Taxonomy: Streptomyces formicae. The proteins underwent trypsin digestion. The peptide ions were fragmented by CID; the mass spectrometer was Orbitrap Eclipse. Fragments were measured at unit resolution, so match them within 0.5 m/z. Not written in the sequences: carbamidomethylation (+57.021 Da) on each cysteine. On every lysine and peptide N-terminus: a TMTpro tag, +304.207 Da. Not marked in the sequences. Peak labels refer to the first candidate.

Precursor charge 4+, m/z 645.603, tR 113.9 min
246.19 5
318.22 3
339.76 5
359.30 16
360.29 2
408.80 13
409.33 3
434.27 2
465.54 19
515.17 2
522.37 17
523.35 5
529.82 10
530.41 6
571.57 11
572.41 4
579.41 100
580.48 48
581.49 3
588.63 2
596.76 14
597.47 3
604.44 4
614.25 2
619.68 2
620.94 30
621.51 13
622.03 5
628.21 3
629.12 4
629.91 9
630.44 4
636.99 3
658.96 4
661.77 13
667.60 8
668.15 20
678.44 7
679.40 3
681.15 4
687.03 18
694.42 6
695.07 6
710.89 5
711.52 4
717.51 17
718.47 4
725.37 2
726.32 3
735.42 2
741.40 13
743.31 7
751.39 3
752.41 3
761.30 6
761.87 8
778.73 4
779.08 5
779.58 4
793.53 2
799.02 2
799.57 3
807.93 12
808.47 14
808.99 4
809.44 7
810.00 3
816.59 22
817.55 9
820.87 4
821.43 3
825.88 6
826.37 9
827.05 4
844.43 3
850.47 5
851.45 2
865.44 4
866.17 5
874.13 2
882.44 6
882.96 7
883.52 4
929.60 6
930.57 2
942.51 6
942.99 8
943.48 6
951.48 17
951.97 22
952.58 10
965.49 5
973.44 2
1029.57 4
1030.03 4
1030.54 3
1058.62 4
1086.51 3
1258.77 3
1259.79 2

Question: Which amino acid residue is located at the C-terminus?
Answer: The residue is arginine (R).

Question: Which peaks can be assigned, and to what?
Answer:
y2 +AR: 246.19
y3 +L: 359.30
y4 +Y: 522.37
y5 +G: 579.41
y6 +V: 678.44
y7 +D: 793.53
y8 +G: 850.47
y9 +D: 965.49
y11²⁺ +NL: 596.76
y12²⁺ +E: 661.77
y13²⁺ +V: 710.89
y15²⁺ +ET: 826.37
b1 +E: 434.27
b3 +LG: 604.44
b4 +L: 717.51
b5 +V: 816.59
b5²⁺: 408.80
b6 +I: 929.60
b6²⁺: 465.54
b7 +E: 1058.62
b9 +TV: 1258.77
b9²⁺: 629.91
b12²⁺ +ENL: 808.47
b15²⁺ +DGD: 951.97
b9-H2O²⁺: 620.94
y3 13C: 360.29
y4 13C: 523.35
y5 13C: 580.48
y6 13C: 679.40
b4 13C: 718.47
b5 13C: 817.55
y8 13C: 851.45
b6 13C: 930.57
b9 13C: 1259.79

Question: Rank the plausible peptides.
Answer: ELGLVIETVENLDGDVGYLAR (high, 99%)

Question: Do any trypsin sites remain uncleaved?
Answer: The peptide contains none.

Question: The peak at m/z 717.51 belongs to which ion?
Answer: Peak at m/z 717.51, assigned b4: the first 4 residues (ELGL), charge 1+.

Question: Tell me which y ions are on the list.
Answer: y2, y3, y4, y5, y6, y7, y8, y9, y11, y12, y13 and y15.

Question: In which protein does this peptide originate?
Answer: DeoR-family transcriptional regulator (KY5_1439c, A0A291Q4N6), residues 65 to 85.